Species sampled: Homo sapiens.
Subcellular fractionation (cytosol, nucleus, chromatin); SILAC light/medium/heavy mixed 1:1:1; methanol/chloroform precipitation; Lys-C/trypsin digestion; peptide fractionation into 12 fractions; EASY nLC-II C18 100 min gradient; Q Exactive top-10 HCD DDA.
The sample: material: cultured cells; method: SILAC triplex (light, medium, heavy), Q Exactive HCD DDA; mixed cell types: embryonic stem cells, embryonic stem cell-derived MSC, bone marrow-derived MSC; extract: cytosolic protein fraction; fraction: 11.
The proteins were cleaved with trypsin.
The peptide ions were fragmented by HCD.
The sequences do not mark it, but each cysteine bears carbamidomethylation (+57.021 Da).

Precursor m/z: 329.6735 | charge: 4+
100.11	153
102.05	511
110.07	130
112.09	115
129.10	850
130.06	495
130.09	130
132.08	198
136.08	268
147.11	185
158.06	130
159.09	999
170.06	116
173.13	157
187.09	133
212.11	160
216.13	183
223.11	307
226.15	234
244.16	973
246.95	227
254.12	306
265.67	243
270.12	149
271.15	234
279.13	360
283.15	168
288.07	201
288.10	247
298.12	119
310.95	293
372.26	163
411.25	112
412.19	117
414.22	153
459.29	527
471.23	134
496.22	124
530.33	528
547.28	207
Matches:
  NRAEEWASKPK: 99%
Elemental formula: C57H90N18O18
Precursor mass error: -2.4 ppm
Explained intensity: 59%
Source protein: Probable E3 ubiquitin-protein ligase IRF2BPL (IRF2BPL, Q9H1B7)
Taxon: Homo sapiens
Order not shown by the fragments: N1-R2, A3-E4, E5-W6
Fragment matches: 147.11: y1 | 244.16: y2 | 372.26: y3 | 459.29: y4 | 530.33: y5 | 265.67: y5^2 | 271.15: b2 | 471.23: b4 | 129.10: y1-18 | 130.09: y1-17 | 226.15: y2-18 | 414.22: y7-18^2 | 254.12: b2-17 | 216.13: internal-SK | 102.05: E immonium | 112.09: R-17 immonium | 159.09: W immonium